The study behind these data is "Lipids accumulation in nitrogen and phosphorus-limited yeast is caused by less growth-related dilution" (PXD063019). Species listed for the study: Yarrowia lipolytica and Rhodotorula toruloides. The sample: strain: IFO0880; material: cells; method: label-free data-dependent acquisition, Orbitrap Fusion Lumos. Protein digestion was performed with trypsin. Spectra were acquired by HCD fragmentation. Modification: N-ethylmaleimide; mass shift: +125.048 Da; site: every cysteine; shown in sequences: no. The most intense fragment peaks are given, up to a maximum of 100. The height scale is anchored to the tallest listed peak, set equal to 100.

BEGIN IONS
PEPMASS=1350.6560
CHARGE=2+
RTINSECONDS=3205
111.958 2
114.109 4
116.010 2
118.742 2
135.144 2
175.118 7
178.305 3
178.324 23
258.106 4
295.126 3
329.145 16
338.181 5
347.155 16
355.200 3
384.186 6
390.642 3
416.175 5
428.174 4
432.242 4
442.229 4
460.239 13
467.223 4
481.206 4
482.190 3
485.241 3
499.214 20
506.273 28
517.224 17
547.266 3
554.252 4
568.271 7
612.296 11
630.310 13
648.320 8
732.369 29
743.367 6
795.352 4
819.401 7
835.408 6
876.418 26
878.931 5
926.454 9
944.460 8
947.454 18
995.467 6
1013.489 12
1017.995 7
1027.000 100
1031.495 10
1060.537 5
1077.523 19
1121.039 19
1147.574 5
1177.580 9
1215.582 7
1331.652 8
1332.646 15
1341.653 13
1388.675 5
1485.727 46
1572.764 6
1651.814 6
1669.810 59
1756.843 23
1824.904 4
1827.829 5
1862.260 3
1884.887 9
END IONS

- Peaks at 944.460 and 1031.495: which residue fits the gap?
  The match is serine (S): gap 87.035, residue mass 87.032.

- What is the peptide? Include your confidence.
  SSTAISTPAGASPSPGPSSLAGSPEPAYR, 0.99

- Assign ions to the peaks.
  175.12: y1 | 258.11: b3-H2O | 329.15: b4-H2O | 338.18: y2 | 347.16: b4 | 384.19: internal PAGAS | 432.24: a5 | 442.23: b5-H2O | 460.24: b5 | 506.27: y4 | 547.27: b6 | 630.31: b7-H2O | 648.32: b7 | 732.37: y6 | 743.37: y15²⁺ | 819.40: y7 | 835.41: y17²⁺ | 876.42: y8 | 878.93: y18²⁺ | 926.45: b11-H2O | 944.46: b11 | 947.45: y9 | 1013.49: b12-H2O | 1018.00: y22-H2O²⁺ | 1027.00: y22²⁺ | 1031.50: b12 | 1060.54: y10 | 1077.52: y23²⁺ | 1121.04: y24²⁺ | 1147.57: y11 | 1177.58: y25²⁺ | 1215.58: b14 | 1331.65: y13 | 1341.65: prec-H2O²⁺ | 1388.68: y14 | 1485.73: y15 | 1572.76: y16 | 1651.81: y17-H2O | 1669.81: y17 | 1756.84: y18 | 1824.90: b21 | 1884.89: y20

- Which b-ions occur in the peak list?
  b4, b5, b6, b7, b11, b12, b14 and b21.

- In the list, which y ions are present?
  y1, y2, y4, y6, y7, y8, y9, y10, y11, y13, y14, y15, y16, y17, y18, y20, y22, y23, y24 and y25.